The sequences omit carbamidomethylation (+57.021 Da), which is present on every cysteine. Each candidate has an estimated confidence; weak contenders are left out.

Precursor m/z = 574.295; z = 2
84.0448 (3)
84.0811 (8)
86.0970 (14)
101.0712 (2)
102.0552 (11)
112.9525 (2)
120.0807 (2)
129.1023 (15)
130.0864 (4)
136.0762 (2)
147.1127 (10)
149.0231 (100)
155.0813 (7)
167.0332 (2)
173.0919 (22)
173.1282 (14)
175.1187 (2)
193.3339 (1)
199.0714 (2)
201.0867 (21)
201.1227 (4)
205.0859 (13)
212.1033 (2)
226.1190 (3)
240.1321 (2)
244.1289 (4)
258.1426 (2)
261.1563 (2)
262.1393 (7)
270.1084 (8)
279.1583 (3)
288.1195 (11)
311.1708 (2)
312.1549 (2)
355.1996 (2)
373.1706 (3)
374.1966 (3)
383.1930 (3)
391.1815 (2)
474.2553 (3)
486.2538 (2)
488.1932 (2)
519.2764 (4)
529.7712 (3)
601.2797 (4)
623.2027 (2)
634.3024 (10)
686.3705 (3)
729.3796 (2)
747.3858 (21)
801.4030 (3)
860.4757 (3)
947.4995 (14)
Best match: AESILDKEDK
Match confidence: 0.99
Modified residues: none | Elemental formula: C48H82N12O20 | Calculated monoisotopic mass: 1146.5768 Da | Bond coverage: 8 of 9 | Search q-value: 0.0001 | Measured neutral mass: 1146.575 Da | Order not shown by the fragments: A1-E2
Identified fragments: 173.0919 a2, 747.3858 y6, 201.0867 b2, 129.1023 y1-H2O, 947.4995 y8, 86.0970 Imm-L/I, 173.1282 internal-SI-CO, 102.0552 Imm-E, 288.1195 b3, 147.1127 y1, 634.3024 y5, 270.1084 b3-H2O, 84.0811 Imm-K-NH3, 262.1393 y2, 244.1289 y2-H2O, 130.0864 y1-NH3, 201.1227 internal-SI, 519.2764 y4, 529.7712 y9-H2O²⁺, 860.4757 y7, 373.1706 y3-H2O, 84.0448 Imm-E-H2O, 383.1930 b4-H2O, 474.2553 y8²⁺, 374.1966 y6²⁺, 391.1815 y3, 729.3796 y6-H2O, 486.2538 internal-LDKE, 240.1321 internal-KE-H2O, 258.1426 internal-KE

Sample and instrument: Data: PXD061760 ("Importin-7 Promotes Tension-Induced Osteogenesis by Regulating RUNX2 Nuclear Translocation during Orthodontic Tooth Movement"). Source species: Rattus norvegicus. The sample: material: bone marrow mesenchymal stem cells (lysate); pull-down: anti-IPO7 antibody; extract: immunoprecipitate. Proteolysis: trypsin. These spectra were measured on Q Exactive. Multiply charged fragments may be listed at their singly charged m/z, since the data were charge-deconvoluted.